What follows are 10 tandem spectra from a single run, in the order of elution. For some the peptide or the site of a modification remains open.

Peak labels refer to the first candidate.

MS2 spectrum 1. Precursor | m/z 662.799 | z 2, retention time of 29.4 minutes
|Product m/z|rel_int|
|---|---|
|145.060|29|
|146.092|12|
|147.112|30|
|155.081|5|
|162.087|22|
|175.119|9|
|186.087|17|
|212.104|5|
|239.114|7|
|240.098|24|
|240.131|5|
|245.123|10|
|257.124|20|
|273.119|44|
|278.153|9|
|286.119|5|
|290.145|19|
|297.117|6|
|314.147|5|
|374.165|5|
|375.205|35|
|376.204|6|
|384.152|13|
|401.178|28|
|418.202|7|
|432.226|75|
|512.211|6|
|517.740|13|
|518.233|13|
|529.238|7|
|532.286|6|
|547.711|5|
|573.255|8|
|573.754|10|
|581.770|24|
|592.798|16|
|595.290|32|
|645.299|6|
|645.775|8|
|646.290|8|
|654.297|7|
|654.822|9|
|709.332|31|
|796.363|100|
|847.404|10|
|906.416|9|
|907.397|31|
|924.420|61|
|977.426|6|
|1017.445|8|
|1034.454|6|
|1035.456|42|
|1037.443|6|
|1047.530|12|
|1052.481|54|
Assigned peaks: 147.112 y1 +K, 278.153 y2 +M, 375.205 y3 +P, 432.226 y4 +G, 595.290 y5 +Y, 709.332 y6 +N, 796.363 y7 +S, 924.420 y8 +Q, 1052.481 y9 +Q, 145.060 b2 +SG, 273.119 b3 +Q, 401.178 b4 +Q, 529.238 b5 +Q, 906.416 y8-H2O, 907.397 y8-NH3, 1035.456 y9-NH3, 517.740 y9-H2O²⁺, 518.233 y9-NH3²⁺, 581.770 y10-H2O²⁺, 384.152 b4-NH3, 512.211 b5-NH3, 245.123 a3, 155.081 int(GP), 186.087 int(GQ), 257.124 int(QQ), 286.119 int(GPM), 314.147 int(GQQ)
Peptide call: SGQQQSNYGPMK, probability 0.99
Monoisotopic mass: 1323.5877 Da
Explained intensity: 74%
Measured neutral mass: 1323.583 Da
Termini: one end was not made by the enzyme

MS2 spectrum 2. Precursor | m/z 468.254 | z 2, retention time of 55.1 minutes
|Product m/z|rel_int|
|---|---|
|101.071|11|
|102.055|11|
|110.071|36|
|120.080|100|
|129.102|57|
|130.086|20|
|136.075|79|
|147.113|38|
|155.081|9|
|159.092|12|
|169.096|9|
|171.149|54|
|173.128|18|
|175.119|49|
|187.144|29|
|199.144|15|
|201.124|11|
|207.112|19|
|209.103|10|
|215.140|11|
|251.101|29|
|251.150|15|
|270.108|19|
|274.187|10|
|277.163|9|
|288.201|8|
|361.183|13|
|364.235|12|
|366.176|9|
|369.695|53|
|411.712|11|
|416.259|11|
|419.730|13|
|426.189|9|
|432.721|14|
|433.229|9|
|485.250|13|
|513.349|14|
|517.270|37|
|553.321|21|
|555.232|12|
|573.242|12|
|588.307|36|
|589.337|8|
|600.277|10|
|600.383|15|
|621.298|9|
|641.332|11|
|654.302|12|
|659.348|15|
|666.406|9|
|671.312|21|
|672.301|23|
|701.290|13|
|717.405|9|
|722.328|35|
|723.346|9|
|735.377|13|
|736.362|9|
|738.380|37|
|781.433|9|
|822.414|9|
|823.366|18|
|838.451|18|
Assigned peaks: 175.119 y1 +R, 288.201 y2 +I, 416.259 y3 +Q, 553.321 y4 +H, 277.163 y4²⁺, 666.406 y5 +I, 781.433 y6 +D, 838.451 y7 +G, 419.730 y7²⁺, 155.081 b2 +PG, 270.108 b3 +D, 101.071 imm(Q), 110.071 imm(H)
Peptide call: PGDIHQIR, probability 0.99
Monoisotopic mass: 934.4985 Da
Explained intensity: 17%
Protein: Dedicator of cytokinesis protein 1 isoform X2 (LOC100773370, A0A9J7JM03)
Residues: 410-417
Protein's organism: Cricetulus griseus
Measured neutral mass: 934.493 Da
Termini: one end was not made by the enzyme

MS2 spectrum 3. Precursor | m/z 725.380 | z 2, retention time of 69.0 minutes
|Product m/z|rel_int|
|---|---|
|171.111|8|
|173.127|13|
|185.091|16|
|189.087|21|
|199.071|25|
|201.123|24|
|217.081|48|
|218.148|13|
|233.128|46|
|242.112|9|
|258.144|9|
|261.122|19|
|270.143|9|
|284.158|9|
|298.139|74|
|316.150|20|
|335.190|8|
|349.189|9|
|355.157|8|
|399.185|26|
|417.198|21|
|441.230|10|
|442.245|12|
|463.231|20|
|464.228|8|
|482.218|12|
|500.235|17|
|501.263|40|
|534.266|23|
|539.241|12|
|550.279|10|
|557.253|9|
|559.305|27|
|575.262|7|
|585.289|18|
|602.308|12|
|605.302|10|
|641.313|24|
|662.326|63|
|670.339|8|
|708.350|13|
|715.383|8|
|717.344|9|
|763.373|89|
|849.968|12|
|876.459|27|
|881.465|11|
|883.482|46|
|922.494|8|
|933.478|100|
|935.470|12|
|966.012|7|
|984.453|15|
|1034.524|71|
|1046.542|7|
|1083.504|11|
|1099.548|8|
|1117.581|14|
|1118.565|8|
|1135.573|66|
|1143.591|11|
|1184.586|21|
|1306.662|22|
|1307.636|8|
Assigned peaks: 218.148 y2 +AK, 349.189 y3 +M, 463.231 y4 +N, 534.266 y5 +A, 605.302 y6 +A, 662.326 y7 +G, 763.373 y8 +T, 876.459 y9 +L, 933.478 y10 +G, 1034.524 y11 +T, 217.081 b2 +DT, 316.150 b3 +V, 201.123 y2-NH3, 199.071 b2-H2O, 298.139 b3-H2O, 189.087 a2, 171.111 int(GL), 258.144 int(VTG)
Peptide call: DTVVTGLTGAANMAK picked at isotope +1, probability 0.90
Monoisotopic mass: 1447.7341 Da
Explained intensity: 47%
Protein: Perilipin-4 (Plin4, A0A3L7HKZ8)
Residues: 628-642
Protein's organism: Cricetulus griseus
Measured neutral mass: 1448.745 Da (M+1 peak)

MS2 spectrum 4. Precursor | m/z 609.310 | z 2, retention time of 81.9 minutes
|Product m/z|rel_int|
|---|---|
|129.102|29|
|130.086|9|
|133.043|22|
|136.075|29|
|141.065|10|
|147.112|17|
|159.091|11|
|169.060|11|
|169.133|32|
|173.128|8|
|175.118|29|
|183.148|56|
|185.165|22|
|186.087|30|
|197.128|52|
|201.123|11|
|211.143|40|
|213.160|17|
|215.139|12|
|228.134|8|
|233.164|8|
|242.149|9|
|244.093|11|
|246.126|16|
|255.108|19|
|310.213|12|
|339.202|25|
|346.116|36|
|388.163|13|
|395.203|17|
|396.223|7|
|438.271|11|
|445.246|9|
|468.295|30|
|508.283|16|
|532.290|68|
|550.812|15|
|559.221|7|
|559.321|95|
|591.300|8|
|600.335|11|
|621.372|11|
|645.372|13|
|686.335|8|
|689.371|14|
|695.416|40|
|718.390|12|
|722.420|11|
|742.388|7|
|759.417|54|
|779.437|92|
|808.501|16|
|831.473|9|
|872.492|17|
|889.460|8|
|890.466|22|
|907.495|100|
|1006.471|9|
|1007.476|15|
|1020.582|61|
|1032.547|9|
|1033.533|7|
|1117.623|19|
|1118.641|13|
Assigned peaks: 175.118 y1 +R, 532.290 y4 +PLM(+15.99), 645.372 y5 +I, 759.417 y6 +N, 872.492 y7 +I, 186.087 b2 +AN, 346.116 b3 +C(+57.02), 686.335 b6 +INI, 695.416 y6-CH4SO, 742.388 y6-NH3, 808.501 y7-CH4SO, 169.060 b2-NH3, 133.043 imm(C(cam))
Peptide call: ANC(+57.02)INIPLM(+15.99)R, probability 0.98
Monoisotopic mass: 1216.6056 Da
Explained intensity: 24%
Measured neutral mass: 1216.605 Da
Termini: one end was not made by the enzyme

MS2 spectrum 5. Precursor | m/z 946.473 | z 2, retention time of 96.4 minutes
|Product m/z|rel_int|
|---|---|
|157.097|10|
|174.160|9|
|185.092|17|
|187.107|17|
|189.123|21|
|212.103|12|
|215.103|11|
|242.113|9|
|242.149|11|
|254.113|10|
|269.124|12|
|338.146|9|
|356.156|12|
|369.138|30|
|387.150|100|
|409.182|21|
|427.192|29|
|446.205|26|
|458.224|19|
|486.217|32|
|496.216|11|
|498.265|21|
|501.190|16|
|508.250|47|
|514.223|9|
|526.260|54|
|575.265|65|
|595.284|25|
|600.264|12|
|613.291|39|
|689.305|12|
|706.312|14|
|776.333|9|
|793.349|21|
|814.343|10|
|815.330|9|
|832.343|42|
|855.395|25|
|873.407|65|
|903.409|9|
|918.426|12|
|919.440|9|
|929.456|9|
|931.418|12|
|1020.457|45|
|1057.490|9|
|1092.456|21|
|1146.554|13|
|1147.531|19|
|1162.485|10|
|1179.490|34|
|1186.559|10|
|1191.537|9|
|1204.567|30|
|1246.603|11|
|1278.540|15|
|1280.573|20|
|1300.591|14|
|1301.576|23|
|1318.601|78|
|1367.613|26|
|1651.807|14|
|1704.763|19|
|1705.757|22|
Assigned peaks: 918.426 y8, 1146.554 y10 +DI, 242.149 b2 +IQ
Peptide call: IQYELVDISQDNALRD, probability 0.35
Measured neutral mass: 1890.931 Da

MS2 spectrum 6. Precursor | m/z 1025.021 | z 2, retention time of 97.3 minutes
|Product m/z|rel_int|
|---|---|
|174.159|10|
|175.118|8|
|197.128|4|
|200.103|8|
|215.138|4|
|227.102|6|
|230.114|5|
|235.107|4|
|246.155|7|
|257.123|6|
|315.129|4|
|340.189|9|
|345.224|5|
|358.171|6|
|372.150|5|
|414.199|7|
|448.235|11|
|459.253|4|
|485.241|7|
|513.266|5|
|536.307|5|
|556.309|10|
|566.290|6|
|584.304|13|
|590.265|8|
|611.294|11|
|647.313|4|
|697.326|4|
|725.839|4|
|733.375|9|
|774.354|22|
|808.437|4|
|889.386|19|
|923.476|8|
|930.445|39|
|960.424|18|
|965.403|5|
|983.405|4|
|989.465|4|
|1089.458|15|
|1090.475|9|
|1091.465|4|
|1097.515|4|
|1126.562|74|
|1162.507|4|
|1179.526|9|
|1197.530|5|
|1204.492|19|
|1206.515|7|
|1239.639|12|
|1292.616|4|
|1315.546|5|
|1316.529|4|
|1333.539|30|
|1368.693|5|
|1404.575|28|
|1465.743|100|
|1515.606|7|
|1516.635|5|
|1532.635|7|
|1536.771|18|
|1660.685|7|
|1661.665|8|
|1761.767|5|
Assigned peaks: 175.118 y1 +R, 930.445 y10, 1126.562 y12 +PV, 1239.639 y13 +L, 1368.693 y14 +E, 1465.743 y15 +P, 733.375 y15²⁺, 1536.771 y16 +A, 513.266 b6, 584.304 b7 +A, 923.476 b10 +PEL, 566.290 b7-H2O, 556.309 a7, 197.128 int(PV), 200.103 int(GAA), 227.102 int(PE), 315.129 int(N(+0.98)GAA), 536.307 int(PELPV)
Peptide call: GIVN(+0.98)GAAPELPVPTGGPMAGSR, probability 0.85
Monoisotopic mass: 2048.0361 Da
Explained intensity: 47%
Protein: Vacuolar proton pump subunit B (Atp6v1b2, A0A061IQ35)
Residues: 8-29
Protein's organism: Cricetulus griseus
Measured neutral mass: 2048.027 Da

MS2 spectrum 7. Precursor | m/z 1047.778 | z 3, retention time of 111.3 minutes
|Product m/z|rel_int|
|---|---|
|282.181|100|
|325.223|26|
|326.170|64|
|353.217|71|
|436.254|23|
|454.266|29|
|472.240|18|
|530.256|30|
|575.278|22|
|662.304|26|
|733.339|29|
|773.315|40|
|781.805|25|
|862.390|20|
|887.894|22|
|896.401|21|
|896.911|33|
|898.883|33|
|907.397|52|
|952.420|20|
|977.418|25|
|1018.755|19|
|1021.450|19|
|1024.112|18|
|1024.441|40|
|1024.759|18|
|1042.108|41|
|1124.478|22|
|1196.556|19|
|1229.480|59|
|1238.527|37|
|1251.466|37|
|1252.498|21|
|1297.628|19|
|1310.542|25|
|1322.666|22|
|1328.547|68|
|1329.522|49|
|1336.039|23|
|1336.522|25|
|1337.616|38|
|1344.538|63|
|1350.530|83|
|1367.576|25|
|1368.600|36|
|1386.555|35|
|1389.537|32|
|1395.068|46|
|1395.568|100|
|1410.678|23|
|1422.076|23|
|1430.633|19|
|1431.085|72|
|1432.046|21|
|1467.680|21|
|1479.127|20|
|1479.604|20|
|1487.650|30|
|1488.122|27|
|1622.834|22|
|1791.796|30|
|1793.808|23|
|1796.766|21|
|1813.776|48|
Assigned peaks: 575.278 y5, 662.304 y6 +S, 733.339 y7 +A, 862.390 y8 +E, 977.418 y9 +D, 1124.478 y10 +F, 1238.527 y11 +N, 1367.576 y12 +E, 1791.796 y16, 896.401 y16²⁺, 1021.450 y18²⁺ +E(+21.98)V, 1344.538 y24²⁺, 1395.068 y25²⁺ +T, 282.181 b3 +APL, 353.217 b4 +A, 454.266 b5 +T, 1251.466 b12, 1350.530 b13 +V, 887.894 y16-NH3²⁺, 1336.039 y24-NH3²⁺, 1386.555 y25-NH3²⁺, 1422.076 y26-NH3²⁺, 436.254 b5-H2O, 325.223 a4, 1042.108 precursor-NH3³⁺, 326.170 int(PDL), 896.911 y16²⁺ isotope, 1395.568 y25²⁺ isotope
Peptide call: APLATGEDDDDEVPDLVENFDEASKNEAN with a sodium ion in place of a proton (+21.982 Da) (unlocalised), probability 0.90
Measured neutral mass: 3140.312 Da

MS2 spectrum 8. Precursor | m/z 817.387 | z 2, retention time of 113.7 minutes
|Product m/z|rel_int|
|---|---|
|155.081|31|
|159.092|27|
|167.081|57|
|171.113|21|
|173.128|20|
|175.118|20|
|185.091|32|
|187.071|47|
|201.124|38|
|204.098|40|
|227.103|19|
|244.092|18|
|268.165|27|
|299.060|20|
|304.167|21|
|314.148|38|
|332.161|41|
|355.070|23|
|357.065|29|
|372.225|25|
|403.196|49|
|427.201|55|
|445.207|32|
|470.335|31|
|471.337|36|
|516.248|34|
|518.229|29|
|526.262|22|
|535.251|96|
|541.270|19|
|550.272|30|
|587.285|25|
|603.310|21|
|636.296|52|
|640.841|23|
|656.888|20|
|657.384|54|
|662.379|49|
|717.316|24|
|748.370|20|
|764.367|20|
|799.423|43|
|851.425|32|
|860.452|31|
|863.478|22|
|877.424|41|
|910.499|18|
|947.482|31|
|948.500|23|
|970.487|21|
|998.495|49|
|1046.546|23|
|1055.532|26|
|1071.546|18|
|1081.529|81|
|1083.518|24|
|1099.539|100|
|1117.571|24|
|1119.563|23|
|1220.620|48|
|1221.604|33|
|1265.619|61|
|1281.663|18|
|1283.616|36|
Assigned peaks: 204.098 y2 +AN, 535.251 y5 +PSF, 636.296 y6 +T, 268.165 b3 +LPG, 851.425 b9, 998.495 b10 +F, 1099.539 b11 +T, 1283.616 b13 +PS, 187.071 y2-NH3, 518.229 y5-NH3, 1081.529 b11-H2O, 1265.619 b13-H2O, 1071.546 a11, 314.148 int(PSF-H2O), 332.161 int(PSF), 403.196 int(PSFA), 526.262 int(PGINSG)
Peptide call: LPGINSGPDFTPSFAN, probability 0.80
Measured neutral mass: 1632.759 Da

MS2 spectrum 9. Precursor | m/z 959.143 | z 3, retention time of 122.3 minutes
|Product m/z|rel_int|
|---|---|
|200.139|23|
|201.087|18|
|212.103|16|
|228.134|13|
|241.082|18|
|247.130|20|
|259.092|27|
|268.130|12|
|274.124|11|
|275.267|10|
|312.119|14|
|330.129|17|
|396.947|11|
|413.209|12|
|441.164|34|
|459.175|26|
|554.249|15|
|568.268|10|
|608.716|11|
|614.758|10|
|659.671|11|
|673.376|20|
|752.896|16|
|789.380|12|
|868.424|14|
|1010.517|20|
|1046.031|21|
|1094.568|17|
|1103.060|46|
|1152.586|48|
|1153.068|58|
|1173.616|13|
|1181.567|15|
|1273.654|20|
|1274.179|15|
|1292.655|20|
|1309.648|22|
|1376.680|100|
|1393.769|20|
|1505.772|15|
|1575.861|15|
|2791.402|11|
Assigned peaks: 673.376 y7, 1376.680 y13, 752.896 y14²⁺ +K, 1010.517 y19²⁺, 1046.031 y20²⁺ +A, 1103.060 y21²⁺ +N, 1152.586 y22²⁺ +V, 1273.654 y24²⁺ +EI, 201.087 b2 +EA, 330.129 b3 +E, 459.175 b4 +E, 200.139 y2-H2O, 312.119 b3-H2O, 441.164 b4-H2O, 554.249 b5-H2O, 241.082 int(EE-H2O), 259.092 int(EE)
Peptide call: EAEEIVNAMIEAAKPVYTQDCPLAAAK, probability 0.90
Monoisotopic mass: 2874.4143 Da
Explained intensity: 55%
Protein: Alanine--tRNA ligase (Aars1, G3IG23)
Residues: 651-677
Protein's organism: Cricetulus griseus
Measured neutral mass: 2874.407 Da

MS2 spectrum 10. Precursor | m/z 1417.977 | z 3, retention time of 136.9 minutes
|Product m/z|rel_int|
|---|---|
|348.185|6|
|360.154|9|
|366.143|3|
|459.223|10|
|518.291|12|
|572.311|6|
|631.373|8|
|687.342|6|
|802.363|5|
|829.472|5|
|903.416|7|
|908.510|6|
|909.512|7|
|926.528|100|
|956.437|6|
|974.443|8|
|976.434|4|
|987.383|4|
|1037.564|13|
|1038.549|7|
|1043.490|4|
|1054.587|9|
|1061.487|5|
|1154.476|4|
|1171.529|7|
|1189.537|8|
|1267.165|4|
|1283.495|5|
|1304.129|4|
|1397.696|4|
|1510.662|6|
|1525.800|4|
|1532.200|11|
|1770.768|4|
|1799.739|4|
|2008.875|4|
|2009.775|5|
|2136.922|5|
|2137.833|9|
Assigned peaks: 348.185 y3 +SNK, 518.291 y5 +GL, 631.373 y6 +L, 829.472 y8 +PT, 926.528 y9 +P, 1054.587 y10 +Q, 360.154 b3 +DPF, 459.223 b4 +V, 572.311 b5 +L, 687.342 b6 +D, 802.363 b7 +D, 903.416 b8 +T, 974.443 b9 +A, 1061.487 b10 +S, 1189.537 b11 +Q, 908.510 y9-H2O, 909.512 y9-NH3, 1037.564 y10-NH3, 956.437 b9-H2O, 1171.529 b11-H2O, 1799.739 b17-NH3
Peptide call: DPFVLDDTASQPGDNDEPFDFFEQQDQVQPPTLGLSNK picked at isotope +1, probability 0.35; or DPFVLDDTASQPGDN(+0.98)DEPFDFFEQQDQVQPPTLGLSNK, probability 0.25; or DPFVLDDTASQPGDNDEPFDFFEQQDQ(+0.98)VQPPTLGLSNK, probability 0.15; or DPFVLDDTASQPGDNDEPFDFFEQQ(+0.98)DQVQPPTLGLSNK, probability 0.15
The 1 Da shift has two readings: isotope or deamidation.
Protein: HCLS1-binding protein 3 (Hs1bp3, G3HDI8)
Residues: 149-186
Protein's organism: Cricetulus griseus
Measured neutral mass: 4250.909 Da (M+1 peak)

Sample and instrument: Source species: Cricetulus griseus. Recorded for this sample: strain: CHO-K1 (monoclonal antibody producing); material: cells; medium: SFM-II; treatment: temperature shift to 31 °C. Digestion enzyme: trypsin. Fragment spectra were generated by HCD and measured on Orbitrap Eclipse.